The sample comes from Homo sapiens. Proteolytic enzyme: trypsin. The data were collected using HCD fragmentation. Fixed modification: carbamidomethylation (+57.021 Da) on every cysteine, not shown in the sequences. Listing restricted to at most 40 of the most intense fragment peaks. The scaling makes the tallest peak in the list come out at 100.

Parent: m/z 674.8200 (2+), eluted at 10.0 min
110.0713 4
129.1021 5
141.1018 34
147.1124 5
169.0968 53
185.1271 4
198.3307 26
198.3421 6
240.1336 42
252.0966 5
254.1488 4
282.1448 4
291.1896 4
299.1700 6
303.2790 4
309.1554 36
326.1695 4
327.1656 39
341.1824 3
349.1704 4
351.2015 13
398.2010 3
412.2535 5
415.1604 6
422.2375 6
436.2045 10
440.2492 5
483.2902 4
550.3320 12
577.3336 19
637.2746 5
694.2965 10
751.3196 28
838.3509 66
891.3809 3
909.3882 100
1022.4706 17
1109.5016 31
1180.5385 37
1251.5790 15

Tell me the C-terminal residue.
K, lysine.

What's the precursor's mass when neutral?
1347.625 Da; that is (m/z − 1.00728) times 2.

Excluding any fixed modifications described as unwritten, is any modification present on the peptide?
Yes, it is modified: deamidation on N14.

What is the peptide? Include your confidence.
* PAASIASGGSNSSN[Deamidated]K 0.99

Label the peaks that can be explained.
mz,ion
129.1021,y1-H2O
141.1018,a2
147.1124,y1
169.0968,b2
185.1271,internal IA
240.1336,b3
299.1700,a4
309.1554,b4-H2O
327.1656,b4
349.1704,y3
412.2535,a5
422.2375,b5-H2O
436.2045,y4
440.2492,b5
637.2746,y6
694.2965,y7
751.3196,y8
838.3509,y9
891.3809,y10-H2O
909.3882,y10
1022.4706,y11
1109.5016,y12
1180.5385,y13
1251.5790,y14

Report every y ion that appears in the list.
y1, y3, y4, y6, y7, y8, y9, y10, y11, y12, y13 and y14.

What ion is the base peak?
m/z 909.3882 corresponds to y10, i.e. the last 10 residues (ASGGSNSSNK), charge 1+.

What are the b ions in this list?
b2, b3, b4 and b5.

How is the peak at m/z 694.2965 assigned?
At m/z 694.2965: y7, corresponding to the last 7 residues (GSNSSNK), charge 1+.